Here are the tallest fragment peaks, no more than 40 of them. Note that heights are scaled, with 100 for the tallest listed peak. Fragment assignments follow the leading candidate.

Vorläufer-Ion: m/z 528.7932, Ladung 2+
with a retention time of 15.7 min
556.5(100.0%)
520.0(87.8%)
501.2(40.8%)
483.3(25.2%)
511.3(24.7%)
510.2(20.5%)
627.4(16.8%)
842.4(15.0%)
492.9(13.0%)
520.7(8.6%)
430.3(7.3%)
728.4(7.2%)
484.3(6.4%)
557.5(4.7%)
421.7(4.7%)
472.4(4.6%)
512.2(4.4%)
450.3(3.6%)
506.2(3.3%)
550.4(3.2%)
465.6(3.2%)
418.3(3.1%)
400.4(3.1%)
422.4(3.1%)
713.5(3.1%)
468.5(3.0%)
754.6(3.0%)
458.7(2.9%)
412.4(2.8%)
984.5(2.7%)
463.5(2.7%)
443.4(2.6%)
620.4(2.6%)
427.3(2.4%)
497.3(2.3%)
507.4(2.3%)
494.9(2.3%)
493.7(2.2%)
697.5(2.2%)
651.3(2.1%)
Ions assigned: 556.5: y6+, 627.4: y7+, 728.4: y8+, 842.4: y9+, 430.3: b4+, 501.2: b5+, 483.3: b5-H2O+, 520.0: prec-H2O++, 557.5: y6+ isotope
Potential peptides:
#1 ITNTAPAGGVR, probability 0.99
Formula: C44H77N15O15
Calculated mass: 1055.5724 Da
Explained intensity: 67%
Cleavages seen: 4 of 10
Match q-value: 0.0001
Residues the ladder does not order: I1-T2, P6-R11

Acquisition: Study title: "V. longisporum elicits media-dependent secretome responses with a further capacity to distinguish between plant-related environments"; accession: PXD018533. The sample was prepared from Verticillium longisporum. Conditions of this sample: strain: Vl43; material: culture supernatant (exoproteome); medium: simulated xylem medium; time: 4 days in test medium after 4 days pre-culture. Proteolysis: trypsin. Run on LTQ Orbitrap Velos, fragmented with CID. Expect fragment mass errors of up to 0.5 m/z.